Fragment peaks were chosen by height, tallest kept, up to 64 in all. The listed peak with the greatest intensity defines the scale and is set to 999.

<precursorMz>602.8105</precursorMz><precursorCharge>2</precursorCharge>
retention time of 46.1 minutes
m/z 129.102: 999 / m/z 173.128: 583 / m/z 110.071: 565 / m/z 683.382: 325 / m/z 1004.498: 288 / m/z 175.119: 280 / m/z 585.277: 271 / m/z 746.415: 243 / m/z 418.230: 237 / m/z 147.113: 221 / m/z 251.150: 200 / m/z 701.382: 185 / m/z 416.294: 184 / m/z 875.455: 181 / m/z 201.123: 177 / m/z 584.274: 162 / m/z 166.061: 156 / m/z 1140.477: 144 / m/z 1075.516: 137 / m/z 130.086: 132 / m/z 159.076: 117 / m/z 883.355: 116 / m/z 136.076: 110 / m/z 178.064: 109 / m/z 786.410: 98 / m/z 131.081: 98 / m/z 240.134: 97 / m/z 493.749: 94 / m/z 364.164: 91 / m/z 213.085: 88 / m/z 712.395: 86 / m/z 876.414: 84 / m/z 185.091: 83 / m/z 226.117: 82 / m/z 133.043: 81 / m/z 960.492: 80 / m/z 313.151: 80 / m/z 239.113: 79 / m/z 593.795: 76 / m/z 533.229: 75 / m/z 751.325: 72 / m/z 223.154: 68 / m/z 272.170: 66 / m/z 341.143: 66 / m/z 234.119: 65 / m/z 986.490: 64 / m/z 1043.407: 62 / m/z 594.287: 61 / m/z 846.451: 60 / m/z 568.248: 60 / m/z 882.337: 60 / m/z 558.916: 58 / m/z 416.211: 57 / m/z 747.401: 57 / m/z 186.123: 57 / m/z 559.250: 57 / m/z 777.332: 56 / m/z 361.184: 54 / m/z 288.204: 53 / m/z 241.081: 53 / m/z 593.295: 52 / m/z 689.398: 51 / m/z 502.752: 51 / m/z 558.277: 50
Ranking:
1) SIEEGSADLRK 0.99
Mods: none; Formula: C49H85N15O20; Calculated mass: 1203.6095 Da; Precursor error: -2.6 ppm; Intensity explained: 37%; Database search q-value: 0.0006; Protein match: Rho GTPase-activating protein 22 (Arhgap22, Q8BL80); Protein positions: 627-637; Species: Mus musculus; Measured neutral mass: 1203.606 Da; Residues the ladder does not order: S1-I2, S6-D8, L9-R10
Peaks accounted for: 129.10 [y1-18], 130.09 [y1-17], 147.11 [y1], 173.13 [a2], 201.12 [b2], 416.29 [y3], 493.75 [y9-18(2+)], 502.75 [y9(2+)], 689.40 [y6], 746.42 [y7], 875.46 [y8], 986.49 [y9-18], 1004.50 [y9]

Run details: The sample comes from Mus musculus. The study asks how changes in global protein synthesis rates alter protein degradation and dilution rates in mammalian cells. It combines live-cell imaging and modelling with label-free proteomics of mouse fibroblasts (NIH/3T3) and mouse embryonic stem cells (CGR8) treated with cycloheximide or DMSO vehicle. Cleaved with trypsin. Run on Orbitrap Exploris 480, fragmented with HCD.